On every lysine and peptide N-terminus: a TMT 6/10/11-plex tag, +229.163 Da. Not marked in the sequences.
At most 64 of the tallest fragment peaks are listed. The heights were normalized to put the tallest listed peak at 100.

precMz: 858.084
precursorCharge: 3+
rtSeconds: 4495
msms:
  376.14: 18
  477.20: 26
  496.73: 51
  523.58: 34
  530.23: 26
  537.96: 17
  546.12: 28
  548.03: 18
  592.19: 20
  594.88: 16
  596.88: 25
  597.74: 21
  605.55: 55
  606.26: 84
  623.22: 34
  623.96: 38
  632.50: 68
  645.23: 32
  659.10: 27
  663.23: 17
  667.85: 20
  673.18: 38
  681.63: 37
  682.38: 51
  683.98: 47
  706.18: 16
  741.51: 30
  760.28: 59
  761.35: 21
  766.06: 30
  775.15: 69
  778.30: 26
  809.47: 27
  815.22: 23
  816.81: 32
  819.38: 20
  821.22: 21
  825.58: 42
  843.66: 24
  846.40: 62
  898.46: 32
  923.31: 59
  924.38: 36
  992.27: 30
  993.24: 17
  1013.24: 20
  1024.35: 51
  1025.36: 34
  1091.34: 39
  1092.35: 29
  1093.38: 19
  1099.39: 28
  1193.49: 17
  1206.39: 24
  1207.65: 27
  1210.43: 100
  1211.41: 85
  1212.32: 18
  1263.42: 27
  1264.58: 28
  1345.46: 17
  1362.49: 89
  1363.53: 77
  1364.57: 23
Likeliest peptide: no confident match
Neutral mass: 2571.230 Da

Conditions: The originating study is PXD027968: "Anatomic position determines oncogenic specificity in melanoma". Organism: Homo sapiens. Conditions of this sample: strain: WM3918; material: melanoma cells; genotype: CRKL overexpression; extract: anti-V5 immunoprecipitation; multiplexed groups: V5-tagged CRKL bait (6 replicates) and untagged CRKL control (5 replicates). The protein sample was treated with trypsin for digestion. MS/MS on Orbitrap Fusion Lumos, fragmentation by CID. Expect fragment mass errors of up to 0.5 m/z.